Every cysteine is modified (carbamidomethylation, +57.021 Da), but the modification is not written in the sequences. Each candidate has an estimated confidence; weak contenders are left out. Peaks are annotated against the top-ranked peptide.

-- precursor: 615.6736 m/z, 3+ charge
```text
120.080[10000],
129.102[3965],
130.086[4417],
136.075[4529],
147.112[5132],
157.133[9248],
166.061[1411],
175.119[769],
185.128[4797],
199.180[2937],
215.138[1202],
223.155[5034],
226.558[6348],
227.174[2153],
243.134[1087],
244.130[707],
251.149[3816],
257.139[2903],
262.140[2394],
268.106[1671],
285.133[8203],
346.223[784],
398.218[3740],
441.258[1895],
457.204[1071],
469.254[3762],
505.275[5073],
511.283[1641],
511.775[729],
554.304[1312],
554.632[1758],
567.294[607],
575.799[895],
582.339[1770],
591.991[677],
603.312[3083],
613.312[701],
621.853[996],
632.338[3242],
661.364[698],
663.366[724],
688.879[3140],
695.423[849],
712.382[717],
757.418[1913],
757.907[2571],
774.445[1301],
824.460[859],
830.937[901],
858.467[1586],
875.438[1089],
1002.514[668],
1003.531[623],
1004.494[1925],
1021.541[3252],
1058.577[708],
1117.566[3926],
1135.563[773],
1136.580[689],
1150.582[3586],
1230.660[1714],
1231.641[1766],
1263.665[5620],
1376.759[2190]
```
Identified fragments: [(147.112, "y1"), (262.140, "y2"), (603.312, "y5"), (858.467, "y7"), (1021.541, "y8"), (511.283, "y8^2"), (1150.582, "y9"), (575.799, "y9^2"), (1263.665, "y10"), (632.338, "y10^2"), (1376.759, "y11"), (688.879, "y11^2"), (757.418, "y12^2"), (505.275, "y12^3"), (830.937, "y13^2"), (591.991, "y14^3"), (185.128, "b2"), (469.254, "b4"), (582.339, "b5"), (695.423, "b6"), (824.460, "b7"), (621.853, "b10^2"), (129.102, "y1-H2O"), (130.086, "y1-NH3"), (244.130, "y2-H2O"), (1003.531, "y8-H2O"), (661.364, "b11-H2O^2"), (157.133, "a2"), (441.258, "a4"), (199.180, "internal-IL-CO"), (215.138, "internal-LE-CO"), (223.155, "internal-HI-CO"), (227.174, "internal-IL"), (243.134, "internal-LE"), (251.149, "internal-HI"), (257.139, "internal-FH-CO"), (285.133, "internal-FH"), (398.218, "internal-LFH"), (457.204, "internal-PPFD"), (120.080, "Imm-F"), (136.075, "Imm-Y")]
Peptide: ALFHILEYVRPPFDK (99%)
PTMs: none; Calculated mass: 1843.9985 Da; Precursor error: +0.3 ppm; Matched intensity: 78%; Cleavages seen: 11 of 14; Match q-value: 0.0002; Stretches of unproven order: V9-R10, P11-F13

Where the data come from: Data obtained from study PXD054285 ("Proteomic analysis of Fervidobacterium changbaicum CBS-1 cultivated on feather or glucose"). Organism: Fervidobacterium changbaicum. The sample: strain: CBS-1; genome: CP026721. The proteins were cleaved with trypsin. MS/MS acquired on Orbitrap Exploris 480.